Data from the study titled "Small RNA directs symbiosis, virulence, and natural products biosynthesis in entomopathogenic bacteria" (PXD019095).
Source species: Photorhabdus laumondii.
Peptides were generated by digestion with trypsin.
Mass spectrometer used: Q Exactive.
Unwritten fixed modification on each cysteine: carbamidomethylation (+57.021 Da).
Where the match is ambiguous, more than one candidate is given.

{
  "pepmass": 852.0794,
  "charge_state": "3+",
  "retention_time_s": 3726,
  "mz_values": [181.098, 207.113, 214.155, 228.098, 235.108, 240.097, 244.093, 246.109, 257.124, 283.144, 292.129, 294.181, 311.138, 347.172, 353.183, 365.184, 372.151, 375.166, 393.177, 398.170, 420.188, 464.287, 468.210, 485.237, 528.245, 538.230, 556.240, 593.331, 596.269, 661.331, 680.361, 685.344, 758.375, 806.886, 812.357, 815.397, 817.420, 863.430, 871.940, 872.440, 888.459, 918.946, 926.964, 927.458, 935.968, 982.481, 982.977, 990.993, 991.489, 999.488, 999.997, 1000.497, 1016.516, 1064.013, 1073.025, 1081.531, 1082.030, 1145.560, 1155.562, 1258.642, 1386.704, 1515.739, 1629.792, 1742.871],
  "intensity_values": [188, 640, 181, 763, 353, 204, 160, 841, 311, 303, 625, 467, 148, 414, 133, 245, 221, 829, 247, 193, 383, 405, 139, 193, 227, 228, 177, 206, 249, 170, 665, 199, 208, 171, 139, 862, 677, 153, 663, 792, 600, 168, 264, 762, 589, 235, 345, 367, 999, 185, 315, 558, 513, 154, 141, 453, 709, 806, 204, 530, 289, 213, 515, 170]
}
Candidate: SASFYQQINEQLEQAHSEGLFK
P(correct): 99%
Modified residues: none
Formula: C113H168N30O38
Precursor error: +1.1 ppm
Matched intensity: 89%
Bond coverage: 17 of 21
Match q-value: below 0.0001
Source protein: 2-amino-3-ketobutyrate coenzyme A ligase (kbl, A0A6L9JRC1)
Protein's organism: Photorhabdus laumondii
Precursor neutral mass: 2553.216 Da
Labelled peaks:
294.18	y2
464.29	y4
593.33	y5
680.36	y6
817.42	y7
888.46	y8
1016.52	y9
1145.56	y10
1258.64	y11
1386.70	y12
1515.74	y13
758.38	y13(2+)
1629.79	y14
815.40	y14(2+)
1742.87	y15
871.94	y15(2+)
935.97	y16(2+)
1000.00	y17(2+)
1081.53	y18(2+)
246.11	b3
393.18	b4
556.24	b5
812.36	b7
999.49	y9-NH3
685.34	y12-NH3(2+)
806.89	y14-NH3(2+)
863.43	y15-NH3(2+)
926.96	y16-H2O(2+)
927.46	y16-NH3(2+)
990.99	y17-H2O(2+)
991.49	y17-NH3(2+)
1073.03	y18-NH3(2+)
228.10	b3-H2O
375.17	b4-H2O
538.23	b5-H2O
365.18	a4
528.25	a5
207.11	internal SF-CO
235.11	internal SF
244.09	internal NE
257.12	internal QQ
283.14	internal FY-CO
292.13	internal YQ
311.14	internal FY
372.15	internal NEQ
398.17	internal SFY
420.19	internal YQQ
485.24	internal QINE
872.44	y15(2+) isotope
1000.50	y17(2+) isotope
1082.03	y18(2+) isotope